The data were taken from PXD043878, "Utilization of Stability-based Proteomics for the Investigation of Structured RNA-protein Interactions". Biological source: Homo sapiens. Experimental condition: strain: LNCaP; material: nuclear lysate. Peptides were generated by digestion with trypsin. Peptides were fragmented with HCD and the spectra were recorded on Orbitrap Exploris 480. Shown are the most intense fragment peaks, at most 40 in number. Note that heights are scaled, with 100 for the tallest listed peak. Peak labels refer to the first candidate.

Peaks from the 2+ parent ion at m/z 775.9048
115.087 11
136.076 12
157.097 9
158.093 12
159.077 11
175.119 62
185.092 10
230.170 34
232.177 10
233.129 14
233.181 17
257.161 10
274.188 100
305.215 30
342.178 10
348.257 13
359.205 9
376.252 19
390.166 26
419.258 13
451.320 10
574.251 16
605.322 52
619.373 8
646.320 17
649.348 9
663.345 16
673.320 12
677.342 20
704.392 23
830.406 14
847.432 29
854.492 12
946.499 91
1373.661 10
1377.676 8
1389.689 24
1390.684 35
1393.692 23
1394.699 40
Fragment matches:
y1+: 175.119
y2+: 274.188
y5+: 663.345
y7+: 847.432
y8+: 946.499
b1+: 376.252
b3+: 605.322
b4+: 704.392
y1-NH3+: 158.093
y2-NH3+: 257.161
y5-NH3+: 646.320
y7-NH3+: 830.406
a1+: 348.257
internal-PS-CO: 157.097
internal-PS: 185.092
internal-PYE: 390.166
internal-PSPYE: 574.251
internal-PSPYEV: 673.320
imm Y: 136.076
cleaved tag: 305.215
Possible sequences:
1) [+304.2071]-ANDVPSPYEVR (almost certain, 99%)
Modified residues: a TMTpro tag on the N-terminus; Chemical formula: C62[13C]7H108N16[15N]2O22; Cleavages seen: 6 of 10; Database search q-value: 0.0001; Protein match: Protein disulfide-isomerase A3 (PDIA3, P30101); Species: Homo sapiens; Precursor neutral mass: 1549.795 Da; Order not shown by the fragments: N2-D3, P5-S6, P7-E9